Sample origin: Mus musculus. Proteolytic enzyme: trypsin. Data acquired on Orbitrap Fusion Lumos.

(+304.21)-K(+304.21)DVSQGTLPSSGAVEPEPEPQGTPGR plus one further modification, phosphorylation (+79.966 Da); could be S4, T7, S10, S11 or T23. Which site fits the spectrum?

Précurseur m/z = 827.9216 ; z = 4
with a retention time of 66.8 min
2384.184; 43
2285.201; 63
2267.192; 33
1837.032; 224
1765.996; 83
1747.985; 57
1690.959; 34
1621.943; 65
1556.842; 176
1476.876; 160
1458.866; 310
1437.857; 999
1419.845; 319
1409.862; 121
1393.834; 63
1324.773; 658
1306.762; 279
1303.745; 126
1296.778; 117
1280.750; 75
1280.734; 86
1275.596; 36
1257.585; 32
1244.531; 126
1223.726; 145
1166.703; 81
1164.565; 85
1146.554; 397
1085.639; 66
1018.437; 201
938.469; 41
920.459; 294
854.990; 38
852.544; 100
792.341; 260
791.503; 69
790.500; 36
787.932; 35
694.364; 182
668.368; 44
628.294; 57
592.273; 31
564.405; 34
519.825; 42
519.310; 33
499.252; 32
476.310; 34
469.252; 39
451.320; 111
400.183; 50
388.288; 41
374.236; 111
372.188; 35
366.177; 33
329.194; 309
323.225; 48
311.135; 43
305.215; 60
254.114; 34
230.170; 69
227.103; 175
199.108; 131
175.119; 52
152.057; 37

It is on T23, making the peptide (+304.21)-K(+304.21)DVSQGTLPSSGAVEPEPEPQGT(+79.97)PGR. What is seen for y7 at 792.341, y9 at 1018.437 and b13 at 1837.032 fits T23 and does not fit S11. Looking at y7 at 792.341, y9 at 1018.437 and b13 at 1837.032, the match is with T23, not with S10. ion(s): y7 at 792.341, b7 at 1324.773 and b8 at 1437.857 | fits: T23 | does not fit: T7.

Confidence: very high, 99%
Peaks accounted for: y1 at 175.119 | internal-EP-28 at 199.108 | internal-EP at 227.103 | cleaved tag at 305.215 | y3 at 329.194 | internal-VSQG at 372.188 | internal-PSSGA at 400.183 | y5-98 at 469.252 | b3(2+) at 476.310 | internal-PSSGAV at 499.252 | b4(2+) at 519.825 | y7-98 at 694.364 | y7 at 792.341 | b2 at 852.544 | b11(2+) at 854.990 | y9-98 at 920.459 | y9 at 1018.437 | y11-98 at 1146.554 | b5 at 1166.703 | b6 at 1223.726 | y11 at 1244.531 | y12-98 at 1275.596 | a7 at 1296.778 | b7-18 at 1306.762 | b7 at 1324.773 | a8 at 1409.862 | b8-18 at 1419.845 | b8 at 1437.857 | b10 at 1621.943 | b11-18 at 1690.959 | b12-18 at 1747.985 | b12 at 1765.996 | b13 at 1837.032